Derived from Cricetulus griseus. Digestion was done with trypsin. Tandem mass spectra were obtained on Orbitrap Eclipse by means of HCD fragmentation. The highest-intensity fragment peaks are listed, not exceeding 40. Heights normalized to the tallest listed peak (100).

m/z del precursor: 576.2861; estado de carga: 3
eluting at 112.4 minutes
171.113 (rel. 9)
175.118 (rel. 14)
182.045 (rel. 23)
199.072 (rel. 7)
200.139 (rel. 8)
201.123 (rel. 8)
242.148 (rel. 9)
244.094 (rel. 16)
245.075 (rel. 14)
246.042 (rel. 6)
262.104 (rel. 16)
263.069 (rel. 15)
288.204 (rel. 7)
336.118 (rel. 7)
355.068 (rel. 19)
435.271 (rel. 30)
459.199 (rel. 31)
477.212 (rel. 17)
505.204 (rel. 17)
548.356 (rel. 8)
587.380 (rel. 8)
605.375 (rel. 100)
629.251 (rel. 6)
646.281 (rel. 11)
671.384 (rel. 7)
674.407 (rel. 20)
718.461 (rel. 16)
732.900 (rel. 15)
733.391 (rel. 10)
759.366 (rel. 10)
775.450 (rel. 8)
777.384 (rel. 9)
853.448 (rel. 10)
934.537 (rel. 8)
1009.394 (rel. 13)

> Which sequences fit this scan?
- DM(ox)C(cam)LEKDTLGLFLR	very strong

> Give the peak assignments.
[(605.38, "y5"), (435.27, "y3"), (505.20, "b8^2"), (718.46, "y6"), (263.07, "b2"), (732.90, "y12^2"), (175.12, "y1"), (1009.39, "b8"), (171.11, "internal-LG"), (934.54, "y8"), (548.36, "y4"), (288.20, "y2"), (199.07, "b2-CH4SO")]

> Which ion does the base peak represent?
That's y5 at m/z 605.375, in other words the last 5 residues (GLFLR), charge 1+.

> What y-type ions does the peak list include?
y1, y2, y3, y4, y5, y6, y8 and y12.

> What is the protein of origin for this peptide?
U5 small nuclear ribonucleoprotein 200 kDa helicase (Snrnp200, A0A8C2MZ99), residues 740 to 753; number of other genes with the same peptide: 1.